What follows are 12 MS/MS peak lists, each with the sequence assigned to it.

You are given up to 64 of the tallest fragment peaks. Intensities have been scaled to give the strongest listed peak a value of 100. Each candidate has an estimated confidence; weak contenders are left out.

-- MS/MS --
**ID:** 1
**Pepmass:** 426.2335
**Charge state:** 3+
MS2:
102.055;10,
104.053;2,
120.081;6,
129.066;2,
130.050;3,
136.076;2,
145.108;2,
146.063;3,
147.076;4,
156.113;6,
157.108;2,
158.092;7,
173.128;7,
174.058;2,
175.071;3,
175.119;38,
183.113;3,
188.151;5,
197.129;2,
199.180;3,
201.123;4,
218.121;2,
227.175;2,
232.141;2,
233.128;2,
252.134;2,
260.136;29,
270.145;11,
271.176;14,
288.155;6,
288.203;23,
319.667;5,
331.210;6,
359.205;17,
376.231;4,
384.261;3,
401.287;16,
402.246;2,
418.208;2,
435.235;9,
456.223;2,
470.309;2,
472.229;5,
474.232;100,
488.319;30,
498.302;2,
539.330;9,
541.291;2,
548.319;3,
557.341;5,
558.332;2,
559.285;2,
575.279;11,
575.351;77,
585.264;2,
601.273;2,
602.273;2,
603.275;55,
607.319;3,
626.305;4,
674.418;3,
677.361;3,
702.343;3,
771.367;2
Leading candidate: [+144.1021]-DVDEVSSLLR (high, 99%)
Precursor error: -0.4 ppm | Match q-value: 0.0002
Fragment matches:
| m/z | ion |
|---|---|
| 175.119 | y1 |
| 288.203 | y2 |
| 401.287 | y3 |
| 488.319 | y4 |
| 575.351 | y5 |
| 674.418 | y6 |
| 260.136 | b1 |
| 359.205 | b2 |
| 474.232 | b3 |
| 603.275 | b4 |
| 702.343 | b5 |
| 157.108 | y1-H2O |
| 158.092 | y1-NH3 |
| 271.176 | y2-NH3 |
| 384.261 | y3-NH3 |
| 470.309 | y4-H2O |
| 557.341 | y5-H2O |
| 456.223 | b3-H2O |
| 585.264 | b4-H2O |
| 771.367 | b6-H2O |
| 232.141 | a1 |
| 331.210 | a2 |
| 575.279 | a4 |
| 147.076 | int. SS-CO |
| 173.128 | int. SL-CO |
| 175.071 | int. SS |
| 183.113 | int. SL-H2O |
| 199.180 | int. LL-CO |
| 201.123 | int. SL |
| 227.175 | int. LL |
| 270.145 | int. SSL-H2O |
| 288.155 | int. SSL |
| 102.055 | imm(E) |
| 145.108 | intact tag |

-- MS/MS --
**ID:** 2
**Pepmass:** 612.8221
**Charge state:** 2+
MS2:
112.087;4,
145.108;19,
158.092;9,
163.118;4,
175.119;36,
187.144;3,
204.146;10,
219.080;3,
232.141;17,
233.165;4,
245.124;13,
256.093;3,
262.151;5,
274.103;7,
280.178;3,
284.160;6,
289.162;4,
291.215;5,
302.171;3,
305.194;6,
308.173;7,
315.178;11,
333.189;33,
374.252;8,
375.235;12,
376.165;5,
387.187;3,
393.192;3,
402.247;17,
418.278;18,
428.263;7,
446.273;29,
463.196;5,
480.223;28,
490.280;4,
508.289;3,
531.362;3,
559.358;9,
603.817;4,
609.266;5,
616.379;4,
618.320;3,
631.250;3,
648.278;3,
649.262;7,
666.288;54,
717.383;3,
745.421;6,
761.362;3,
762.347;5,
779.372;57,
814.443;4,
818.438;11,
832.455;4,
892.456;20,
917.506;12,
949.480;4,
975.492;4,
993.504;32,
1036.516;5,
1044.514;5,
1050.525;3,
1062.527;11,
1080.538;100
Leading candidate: [+144.1021]-STIIGESMSR (high, 99%)
Precursor error: -0.4 ppm | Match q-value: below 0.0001 | From protein: Arginine--tRNA ligase, cytoplasmic (Rars1, Q9D0I9) | Protein positions: 214-223 | Taxon: Mus musculus
Fragment matches:
| m/z | ion |
|---|---|
| 175.119 | y1 |
| 262.151 | y2 |
| 393.192 | y3 |
| 480.223 | y4 |
| 609.266 | y5 |
| 666.288 | y6 |
| 779.372 | y7 |
| 892.456 | y8 |
| 993.504 | y9 |
| 232.141 | b1 |
| 333.189 | b2 |
| 446.273 | b3 |
| 559.358 | b4 |
| 616.379 | b5 |
| 745.421 | b6 |
| 832.455 | b7 |
| 1050.525 | b9 |
| 158.092 | y1-NH3 |
| 245.124 | y2-NH3 |
| 376.165 | y3-NH3 |
| 463.196 | y4-NH3 |
| 648.278 | y6-H2O |
| 649.262 | y6-NH3 |
| 761.362 | y7-H2O |
| 762.347 | y7-NH3 |
| 975.492 | y9-H2O |
| 315.178 | b2-H2O |
| 428.263 | b3-H2O |
| 814.443 | b7-H2O |
| 204.146 | a1 |
| 305.194 | a2 |
| 418.278 | a3 |
| 531.362 | a4 |
| 603.817 | parent-H2O 2+ |
| 219.080 | int. SM |
| 256.093 | int. GES-H2O |
| 274.103 | int. GES |
| 387.187 | int. IGES |
| 112.087 | imm(R-NH3) |
| 145.108 | intact tag |

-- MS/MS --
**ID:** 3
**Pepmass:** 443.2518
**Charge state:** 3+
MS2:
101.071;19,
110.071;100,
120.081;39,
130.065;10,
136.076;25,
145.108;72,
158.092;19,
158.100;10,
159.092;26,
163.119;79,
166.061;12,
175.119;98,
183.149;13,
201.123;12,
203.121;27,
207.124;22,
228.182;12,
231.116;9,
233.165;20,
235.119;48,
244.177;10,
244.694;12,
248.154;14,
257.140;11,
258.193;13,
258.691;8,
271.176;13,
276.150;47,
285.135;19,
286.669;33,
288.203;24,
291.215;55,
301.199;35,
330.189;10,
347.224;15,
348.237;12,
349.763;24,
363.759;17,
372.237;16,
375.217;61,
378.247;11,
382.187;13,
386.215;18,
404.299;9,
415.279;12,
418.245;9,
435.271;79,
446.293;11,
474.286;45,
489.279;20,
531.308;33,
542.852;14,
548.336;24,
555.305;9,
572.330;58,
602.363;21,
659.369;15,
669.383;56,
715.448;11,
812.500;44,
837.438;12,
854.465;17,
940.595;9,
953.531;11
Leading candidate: [+144.1021]-MVVGQPHFIR (high, 99%)
Precursor error: -1.3 ppm | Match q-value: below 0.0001 | From protein: Myosin-IIIb (Myo3b, Q1EG27) | Protein positions: 934-943 | Taxon: Mus musculus
Fragment matches:
| m/z | ion |
|---|---|
| 175.119 | y1 |
| 288.203 | y2 |
| 435.271 | y3 |
| 572.330 | y4 |
| 286.669 | y4 2+ |
| 669.383 | y5 |
| 854.465 | y7 |
| 953.531 | y8 |
| 276.150 | b1 |
| 375.217 | b2 |
| 474.286 | b3 |
| 531.308 | b4 |
| 659.369 | b5 |
| 158.092 | y1-NH3 |
| 271.176 | y2-NH3 |
| 418.245 | y3-NH3 |
| 555.305 | y4-NH3 |
| 837.438 | y7-NH3 |
| 248.154 | a1 |
| 347.224 | a2 |
| 446.293 | a3 |
| 207.124 | int. PH-CO |
| 235.119 | int. PH |
| 257.140 | int. HF-CO |
| 285.135 | int. HF |
| 382.187 | int. PHF |
| 101.071 | imm(Q) |
| 110.071 | imm(H) |
| 120.081 | imm(F) |
| 145.108 | intact tag |

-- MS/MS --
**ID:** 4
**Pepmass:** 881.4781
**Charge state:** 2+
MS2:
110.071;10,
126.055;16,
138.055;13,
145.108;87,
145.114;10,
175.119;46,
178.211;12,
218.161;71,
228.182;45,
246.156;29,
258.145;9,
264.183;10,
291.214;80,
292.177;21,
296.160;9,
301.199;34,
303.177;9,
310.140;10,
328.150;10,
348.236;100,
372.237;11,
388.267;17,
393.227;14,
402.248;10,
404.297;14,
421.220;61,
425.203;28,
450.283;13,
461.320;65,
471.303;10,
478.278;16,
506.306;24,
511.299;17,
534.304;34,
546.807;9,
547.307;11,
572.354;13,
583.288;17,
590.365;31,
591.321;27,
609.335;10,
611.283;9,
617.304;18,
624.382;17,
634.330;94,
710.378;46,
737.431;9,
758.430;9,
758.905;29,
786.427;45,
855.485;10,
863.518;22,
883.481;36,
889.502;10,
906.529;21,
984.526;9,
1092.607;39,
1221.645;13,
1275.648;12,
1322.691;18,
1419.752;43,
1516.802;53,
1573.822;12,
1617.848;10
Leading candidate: [+144.1021]-TPPTEWK[+144.1021]PYAQR (high, 99%)
Precursor error: -2.1 ppm | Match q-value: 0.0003 | From protein: Cytosolic 5'-nucleotidase 1B (Nt5c1b, Q91YE9) | Protein positions: 196-207 | Taxon: Mus musculus
Fragment matches:
| m/z | ion |
|---|---|
| 175.119 | y1 |
| 303.177 | y2 |
| 634.330 | y5 |
| 906.529 | y6 |
| 1092.607 | y7 |
| 546.807 | y7 2+ |
| 1221.645 | y8 |
| 1322.691 | y9 |
| 1419.752 | y10 |
| 710.378 | y10 2+ |
| 1516.802 | y11 |
| 758.905 | y11 2+ |
| 246.156 | b1 |
| 617.304 | y5-NH3 |
| 889.502 | y6-NH3 |
| 218.161 | a1 |
| 296.160 | int. PPT |
| 310.140 | int. PTE-H2O |
| 328.150 | int. PTE |
| 425.203 | int. PPTE |
| 611.283 | int. PPTEW |
| 786.427 | int. PTEWK[+144.1021] |
| 883.481 | int. PPTEWK[+144.1021] |
| 145.108 | intact tag |
| 547.307 | y7 2+ 13C |

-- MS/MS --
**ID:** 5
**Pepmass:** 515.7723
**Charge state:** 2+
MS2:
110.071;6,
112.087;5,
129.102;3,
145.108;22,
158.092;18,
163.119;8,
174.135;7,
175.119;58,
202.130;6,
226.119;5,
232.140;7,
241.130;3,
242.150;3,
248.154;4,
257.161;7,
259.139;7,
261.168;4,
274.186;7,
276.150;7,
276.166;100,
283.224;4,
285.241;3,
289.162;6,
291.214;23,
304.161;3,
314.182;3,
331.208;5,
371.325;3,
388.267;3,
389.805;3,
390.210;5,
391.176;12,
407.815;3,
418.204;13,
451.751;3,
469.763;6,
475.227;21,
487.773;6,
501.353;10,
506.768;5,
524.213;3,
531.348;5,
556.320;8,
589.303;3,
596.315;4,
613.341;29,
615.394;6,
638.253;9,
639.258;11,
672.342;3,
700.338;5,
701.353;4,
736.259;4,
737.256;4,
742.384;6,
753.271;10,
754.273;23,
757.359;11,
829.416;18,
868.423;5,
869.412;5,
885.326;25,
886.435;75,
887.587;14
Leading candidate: [+144.1021]-GSEGPQGVR (high, 99%)
Precursor error: -2.4 ppm | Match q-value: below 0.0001 | From protein: Collagen alpha-1(I) chain (Col1a1, P11087) | Protein positions: 351-359 | Taxon: Mus musculus
Fragment matches:
| m/z | ion |
|---|---|
| 175.119 | y1 |
| 274.186 | y2 |
| 331.208 | y3 |
| 556.320 | y5 |
| 613.341 | y6 |
| 742.384 | y7 |
| 829.416 | y8 |
| 202.130 | b1 |
| 289.162 | b2 |
| 418.204 | b3 |
| 475.227 | b4 |
| 700.338 | b6 |
| 757.359 | b7 |
| 158.092 | y1-NH3 |
| 257.161 | y2-NH3 |
| 314.182 | y3-NH3 |
| 596.315 | y6-NH3 |
| 174.135 | a1 |
| 261.168 | a2 |
| 390.210 | a3 |
| 672.342 | a6 |
| 506.768 | parent-H2O 2+ |
| 112.087 | imm(R-NH3) |
| 145.108 | intact tag |

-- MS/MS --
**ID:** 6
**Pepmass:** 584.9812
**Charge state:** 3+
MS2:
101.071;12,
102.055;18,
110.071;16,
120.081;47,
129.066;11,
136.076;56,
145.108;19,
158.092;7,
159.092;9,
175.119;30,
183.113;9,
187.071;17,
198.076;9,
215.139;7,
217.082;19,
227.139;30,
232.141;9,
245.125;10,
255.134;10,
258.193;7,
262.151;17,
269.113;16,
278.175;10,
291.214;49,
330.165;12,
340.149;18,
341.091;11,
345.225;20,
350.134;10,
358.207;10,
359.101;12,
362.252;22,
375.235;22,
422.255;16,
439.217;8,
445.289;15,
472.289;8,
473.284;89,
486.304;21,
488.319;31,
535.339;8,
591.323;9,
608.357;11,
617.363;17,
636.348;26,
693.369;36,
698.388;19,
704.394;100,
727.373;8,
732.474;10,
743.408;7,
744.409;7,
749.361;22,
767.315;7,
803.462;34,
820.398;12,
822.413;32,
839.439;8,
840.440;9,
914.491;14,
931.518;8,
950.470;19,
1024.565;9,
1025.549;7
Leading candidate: [+144.1021]-SLQYGEQVSEILSR (high, 99%)
Precursor error: +2.4 ppm | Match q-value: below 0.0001 | From protein: DnaJ heat shock protein family (Hsp40) member C13 (Dnajc13, D4AFX7) | Protein positions: 2174-2187 | Taxon: Mus musculus
Fragment matches:
| m/z | ion |
|---|---|
| 175.119 | y1 |
| 262.151 | y2 |
| 375.235 | y3 |
| 488.319 | y4 |
| 617.363 | y5 |
| 704.394 | y6 |
| 803.462 | y7 |
| 931.518 | y8 |
| 232.141 | b1 |
| 345.225 | b2 |
| 473.284 | b3 |
| 636.348 | b4 |
| 693.369 | b5 |
| 822.413 | b6 |
| 950.470 | b7 |
| 158.092 | y1-NH3 |
| 245.125 | y2-NH3 |
| 358.207 | y3-NH3 |
| 914.491 | y8-NH3 |
| 445.289 | a3 |
| 608.357 | a4 |
| 187.071 | int. GE |
| 217.082 | int. SE |
| 330.165 | int. SEI |
| 350.134 | int. YGE |
| 101.071 | imm(Q) |
| 102.055 | imm(E) |
| 136.076 | imm(Y) |
| 145.108 | intact tag |

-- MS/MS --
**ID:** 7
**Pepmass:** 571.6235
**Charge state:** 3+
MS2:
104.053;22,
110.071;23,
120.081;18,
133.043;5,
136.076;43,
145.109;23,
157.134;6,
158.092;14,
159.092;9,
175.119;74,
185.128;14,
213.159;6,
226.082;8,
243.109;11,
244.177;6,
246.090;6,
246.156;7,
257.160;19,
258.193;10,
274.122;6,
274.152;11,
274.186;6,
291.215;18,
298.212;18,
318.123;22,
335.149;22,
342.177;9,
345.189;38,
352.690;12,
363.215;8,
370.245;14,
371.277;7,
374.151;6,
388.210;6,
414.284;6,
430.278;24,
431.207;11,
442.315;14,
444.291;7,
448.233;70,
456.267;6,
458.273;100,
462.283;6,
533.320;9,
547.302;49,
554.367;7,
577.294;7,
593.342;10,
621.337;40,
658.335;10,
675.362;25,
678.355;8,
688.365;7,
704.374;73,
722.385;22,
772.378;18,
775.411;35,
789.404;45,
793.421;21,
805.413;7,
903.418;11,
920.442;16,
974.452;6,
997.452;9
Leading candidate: [+144.1021]-EAIYTAMNQVLC[+57.0215]R (high, 99%)
Precursor error: -1.2 ppm | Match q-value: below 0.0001 | From protein: Acyl-CoA dehydrogenase family member 10 (Acad10, Q8K370) | Protein positions: 385-397 | Taxon: Mus musculus
Fragment matches:
| m/z | ion |
|---|---|
| 175.119 | y1 |
| 335.149 | y2 |
| 448.233 | y3 |
| 547.302 | y4 |
| 675.362 | y5 |
| 789.404 | y6 |
| 920.442 | y7 |
| 274.152 | b1 |
| 345.189 | b2 |
| 458.273 | b3 |
| 621.337 | b4 |
| 722.385 | b5 |
| 793.421 | b6 |
| 158.092 | y1-NH3 |
| 318.123 | y2-NH3 |
| 431.207 | y3-NH3 |
| 658.335 | y5-NH3 |
| 772.378 | y6-NH3 |
| 903.418 | y7-NH3 |
| 974.452 | y8-NH3 |
| 704.374 | b5-H2O |
| 775.411 | b6-H2O |
| 246.156 | a1 |
| 430.278 | a3 |
| 593.342 | a4 |
| 157.134 | int. AI-CO |
| 185.128 | int. AI |
| 213.159 | int. VL |
| 243.109 | int. NQ |
| 246.090 | int. MN |
| 274.122 | int. LC[+57.0215] |
| 342.177 | int. NQV |
| 374.151 | int. MNQ |
| 104.053 | imm(M) |
| 133.043 | imm(C(cam)) |
| 136.076 | imm(Y) |
| 145.109 | intact tag |

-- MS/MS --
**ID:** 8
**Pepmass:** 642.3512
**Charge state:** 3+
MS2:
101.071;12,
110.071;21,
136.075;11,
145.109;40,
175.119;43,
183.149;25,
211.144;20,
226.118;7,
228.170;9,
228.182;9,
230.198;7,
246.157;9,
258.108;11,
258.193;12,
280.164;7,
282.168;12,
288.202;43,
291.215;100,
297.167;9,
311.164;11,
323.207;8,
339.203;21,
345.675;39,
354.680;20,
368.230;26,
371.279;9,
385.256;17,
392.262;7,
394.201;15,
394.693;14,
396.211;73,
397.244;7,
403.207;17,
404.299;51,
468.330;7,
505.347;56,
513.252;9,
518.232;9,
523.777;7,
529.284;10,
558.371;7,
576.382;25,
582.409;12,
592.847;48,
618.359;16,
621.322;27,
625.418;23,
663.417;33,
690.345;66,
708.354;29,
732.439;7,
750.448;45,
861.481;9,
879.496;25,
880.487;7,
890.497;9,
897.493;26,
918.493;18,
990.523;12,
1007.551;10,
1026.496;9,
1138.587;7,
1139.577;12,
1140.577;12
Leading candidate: [+144.1021]-HNPQSPLQESSATLK[+144.1021] (high, 99%)
Precursor error: +3.1 ppm | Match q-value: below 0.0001 | From protein: Protein deacetylase HDAC6 (Hdac6, Q9Z2V5) | Protein positions: 17-31 | Taxon: Mus musculus
Fragment matches:
| m/z | ion |
|---|---|
| 291.215 | y1 |
| 404.299 | y2 |
| 505.347 | y3 |
| 576.382 | y4 |
| 663.417 | y5 |
| 750.448 | y6 |
| 879.496 | y7 |
| 1007.551 | y8 |
| 282.168 | b1 |
| 396.211 | b2 |
| 621.322 | b4 |
| 311.164 | b4 2+ |
| 708.354 | b5 |
| 354.680 | b5 2+ |
| 403.207 | b6 2+ |
| 918.493 | b7 |
| 523.777 | b8 2+ |
| 558.371 | y4-H2O |
| 323.207 | y5-H2O 2+ |
| 732.439 | y6-H2O |
| 861.481 | y7-H2O |
| 990.523 | y8-NH3 |
| 690.345 | b5-H2O |
| 345.675 | b5-H2O 2+ |
| 394.201 | b6-H2O 2+ |
| 394.693 | b6-NH3 2+ |
| 890.497 | a7 |
| 183.149 | int. PL-CO |
| 211.144 | int. PL |
| 226.118 | int. PQ |
| 258.108 | int. QE |
| 339.203 | int. PLQ |
| 101.071 | imm(Q) |
| 110.071 | imm(H) |
| 145.109 | intact tag |

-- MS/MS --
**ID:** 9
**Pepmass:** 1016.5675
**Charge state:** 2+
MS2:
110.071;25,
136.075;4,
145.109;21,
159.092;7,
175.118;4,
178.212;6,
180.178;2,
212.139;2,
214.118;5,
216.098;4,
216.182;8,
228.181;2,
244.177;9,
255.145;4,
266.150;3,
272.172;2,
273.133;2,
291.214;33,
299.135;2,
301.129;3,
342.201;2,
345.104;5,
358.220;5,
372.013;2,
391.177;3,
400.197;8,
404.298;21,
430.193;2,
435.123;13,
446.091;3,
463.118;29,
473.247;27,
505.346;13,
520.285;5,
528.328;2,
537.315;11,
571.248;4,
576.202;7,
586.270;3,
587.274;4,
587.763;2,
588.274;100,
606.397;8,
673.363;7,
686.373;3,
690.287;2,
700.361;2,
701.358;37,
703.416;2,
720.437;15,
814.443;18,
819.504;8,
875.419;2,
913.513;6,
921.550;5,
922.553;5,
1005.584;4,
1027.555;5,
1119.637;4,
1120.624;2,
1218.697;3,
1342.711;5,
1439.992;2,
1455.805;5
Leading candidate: [+144.1021]-VNDDIIVNWVNTTLK[+144.1021] (high, 99%)
Precursor error: -2.0 ppm | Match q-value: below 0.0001 | From protein: Plastin-2 (Lcp1, Q61233) | Protein positions: 516-530 | Taxon: Mus musculus
Fragment matches:
| m/z | ion |
|---|---|
| 291.214 | y1 |
| 404.298 | y2 |
| 505.346 | y3 |
| 606.397 | y4 |
| 720.437 | y5 |
| 819.504 | y6 |
| 1005.584 | y7 |
| 1119.637 | y8 |
| 1218.697 | y9 |
| 244.177 | b1 |
| 358.220 | b2 |
| 473.247 | b3 |
| 588.274 | b4 |
| 701.358 | b5 |
| 814.443 | b6 |
| 913.513 | b7 |
| 1027.555 | b8 |
| 703.416 | y5-NH3 |
| 571.248 | b4-NH3 |
| 216.182 | a1 |
| 673.363 | a5 |
| 214.118 | int. VN |
| 216.098 | int. NT |
| 273.133 | int. NW-CO |
| 301.129 | int. NW |
| 342.201 | int. DII |
| 345.104 | int. NDD |
| 400.197 | int. VNW |
| 159.092 | imm(W) |
| 145.109 | intact tag |

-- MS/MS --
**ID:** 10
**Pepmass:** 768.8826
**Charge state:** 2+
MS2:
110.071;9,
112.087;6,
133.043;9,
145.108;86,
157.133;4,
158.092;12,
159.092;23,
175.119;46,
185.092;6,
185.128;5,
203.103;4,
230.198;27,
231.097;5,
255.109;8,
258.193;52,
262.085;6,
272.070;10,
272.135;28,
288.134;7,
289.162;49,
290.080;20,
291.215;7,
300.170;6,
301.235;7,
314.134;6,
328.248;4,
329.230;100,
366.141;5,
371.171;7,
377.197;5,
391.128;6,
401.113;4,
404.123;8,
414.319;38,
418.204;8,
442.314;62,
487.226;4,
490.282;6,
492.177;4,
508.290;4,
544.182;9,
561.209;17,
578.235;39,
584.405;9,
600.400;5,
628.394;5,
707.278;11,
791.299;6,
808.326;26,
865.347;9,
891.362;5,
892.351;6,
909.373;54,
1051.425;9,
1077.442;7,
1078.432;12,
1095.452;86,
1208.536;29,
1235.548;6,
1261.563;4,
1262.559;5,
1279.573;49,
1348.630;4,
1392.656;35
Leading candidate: [+144.1021]-IAIWTTEC[+57.0215]ENR (high, 99%)
Precursor error: -1.1 ppm | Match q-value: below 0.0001 | From protein: Eukaryotic translation initiation factor 4E (Eif4e, P63073) | Protein positions: 163-173 | Taxon: Mus musculus
Fragment matches:
| m/z | ion |
|---|---|
| 175.119 | y1 |
| 289.162 | y2 |
| 418.204 | y3 |
| 578.235 | y4 |
| 707.278 | y5 |
| 808.326 | y6 |
| 909.373 | y7 |
| 1095.452 | y8 |
| 1208.536 | y9 |
| 1279.573 | y10 |
| 258.193 | b1 |
| 329.230 | b2 |
| 442.314 | b3 |
| 628.394 | b4 |
| 158.092 | y1-NH3 |
| 272.135 | y2-NH3 |
| 561.209 | y4-NH3 |
| 791.299 | y6-NH3 |
| 891.362 | y7-H2O |
| 892.351 | y7-NH3 |
| 1077.442 | y8-H2O |
| 1078.432 | y8-NH3 |
| 1261.563 | y10-H2O |
| 230.198 | a1 |
| 301.235 | a2 |
| 414.319 | a3 |
| 600.400 | a4 |
| 157.133 | int. AI-CO |
| 185.092 | int. TT-H2O |
| 185.128 | int. AI |
| 203.103 | int. TT |
| 231.097 | int. TE |
| 262.085 | int. EC[+57.0215]-CO |
| 272.070 | int. EC[+57.0215]-H2O |
| 288.134 | int. WT |
| 290.080 | int. EC[+57.0215] |
| 300.170 | int. IW |
| 391.128 | int. TEC[+57.0215] |
| 404.123 | int. C[+57.0215]EN |
| 492.177 | int. TTEC[+57.0215] |
| 112.087 | imm(R-NH3) |
| 133.043 | imm(C(cam)) |
| 159.092 | imm(W) |
| 145.108 | intact tag |
| 1262.559 | y10-H2O 13C |

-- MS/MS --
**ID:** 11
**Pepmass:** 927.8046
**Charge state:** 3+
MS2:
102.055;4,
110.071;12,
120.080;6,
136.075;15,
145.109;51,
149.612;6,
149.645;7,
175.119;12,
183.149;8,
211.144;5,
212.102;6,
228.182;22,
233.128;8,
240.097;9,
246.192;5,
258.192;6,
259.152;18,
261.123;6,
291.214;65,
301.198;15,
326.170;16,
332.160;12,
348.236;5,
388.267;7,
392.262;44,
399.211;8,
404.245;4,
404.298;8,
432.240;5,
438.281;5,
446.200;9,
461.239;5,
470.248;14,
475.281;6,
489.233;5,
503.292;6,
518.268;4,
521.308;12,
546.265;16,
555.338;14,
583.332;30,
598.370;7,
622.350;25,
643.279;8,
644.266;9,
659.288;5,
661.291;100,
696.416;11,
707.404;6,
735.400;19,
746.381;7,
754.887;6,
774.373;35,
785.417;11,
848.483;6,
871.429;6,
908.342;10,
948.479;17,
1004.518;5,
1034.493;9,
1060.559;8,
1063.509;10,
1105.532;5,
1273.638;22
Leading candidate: [+144.1021]-NGTEDLPYAMK[+144.1021]PIDYYTETK[+144.1021] (high, 99%)
Precursor error: -0.9 ppm | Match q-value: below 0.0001 | From protein: Sterol-4-alpha-carboxylate 3-dehydrogenase, decarboxylating (Nsdhl, Q9R1J0) | Protein positions: 146-165 | Taxon: Mus musculus
Fragment matches:
| m/z | ion |
|---|---|
| 291.214 | y1 |
| 392.262 | y2 |
| 521.308 | y3 |
| 622.350 | y4 |
| 785.417 | y5 |
| 948.479 | y6 |
| 1063.509 | y7 |
| 1273.638 | y9 |
| 1004.518 | y14 2+ |
| 259.152 | b1 |
| 546.265 | b4 |
| 661.291 | b5 |
| 774.373 | b6 |
| 871.429 | b7 |
| 1034.493 | b8 |
| 1105.532 | b9 |
| 754.887 | b11 2+ |
| 503.292 | y3-H2O |
| 399.211 | b3-H2O |
| 643.279 | b5-H2O |
| 644.266 | b5-NH3 |
| 746.381 | b11-NH3 2+ |
| 518.268 | a4 |
| 183.149 | int. LP-CO |
| 211.144 | int. LP |
| 233.128 | int. PY-CO |
| 261.123 | int. PY |
| 326.170 | int. DLP |
| 332.160 | int. PYA |
| 404.245 | int. MK[+144.1021] |
| 475.281 | int. AMK[+144.1021] |
| 489.233 | int. DLPY |
| 598.370 | int. K[+144.1021]PID |
| 735.400 | int. PYAMK[+144.1021] |
| 102.055 | imm(E) |
| 136.075 | imm(Y) |
| 145.109 | intact tag |

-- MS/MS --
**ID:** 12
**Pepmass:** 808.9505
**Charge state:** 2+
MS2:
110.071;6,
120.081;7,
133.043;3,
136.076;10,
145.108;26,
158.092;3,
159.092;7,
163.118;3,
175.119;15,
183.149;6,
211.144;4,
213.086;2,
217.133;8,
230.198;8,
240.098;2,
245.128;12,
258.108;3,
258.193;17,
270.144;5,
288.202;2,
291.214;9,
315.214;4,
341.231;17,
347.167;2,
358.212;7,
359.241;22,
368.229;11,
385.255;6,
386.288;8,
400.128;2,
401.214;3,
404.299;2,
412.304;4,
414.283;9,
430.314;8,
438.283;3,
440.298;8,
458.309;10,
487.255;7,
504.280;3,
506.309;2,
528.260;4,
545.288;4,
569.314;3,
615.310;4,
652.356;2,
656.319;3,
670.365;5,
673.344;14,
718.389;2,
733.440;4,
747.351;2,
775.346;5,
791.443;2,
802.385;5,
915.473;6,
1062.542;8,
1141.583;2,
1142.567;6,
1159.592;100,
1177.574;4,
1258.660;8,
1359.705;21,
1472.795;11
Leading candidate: [+144.1021]-ITVPFLEQC[+57.0215]PIR (high, 99%)
Precursor error: -0.8 ppm | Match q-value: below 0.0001 | From protein: Prolyl endopeptidase (Prep, Q9QUR6) | Protein positions: 49-60 | Taxon: Mus musculus
Fragment matches:
| m/z | ion |
|---|---|
| 175.119 | y1 |
| 288.202 | y2 |
| 385.255 | y3 |
| 545.288 | y4 |
| 673.344 | y5 |
| 802.385 | y6 |
| 915.473 | y7 |
| 1062.542 | y8 |
| 1159.592 | y9 |
| 1258.660 | y10 |
| 1359.705 | y11 |
| 258.193 | b1 |
| 359.241 | b2 |
| 458.309 | b3 |
| 158.092 | y1-NH3 |
| 368.229 | y3-NH3 |
| 528.260 | y4-NH3 |
| 656.319 | y5-NH3 |
| 1141.583 | y9-H2O |
| 1142.567 | y9-NH3 |
| 341.231 | b2-H2O |
| 440.298 | b3-H2O |
| 230.198 | a1 |
| 430.314 | a3 |
| 183.149 | int. PI-CO |
| 211.144 | int. PI |
| 217.133 | int. PF-CO |
| 240.098 | int. EQ-H2O |
| 245.128 | int. PF |
| 258.108 | int. EQ |
| 358.212 | int. PFL |
| 487.255 | int. PFLE |
| 615.310 | int. PFLEQ |
| 775.346 | int. PFLEQC[+57.0215] |
| 120.081 | imm(F) |
| 133.043 | imm(C(cam)) |
| 145.108 | intact tag |

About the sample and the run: In terms of species, the sample is from Mus musculus. The peptides result from digestion with trypsin. Acquisition instrument: Q Exactive.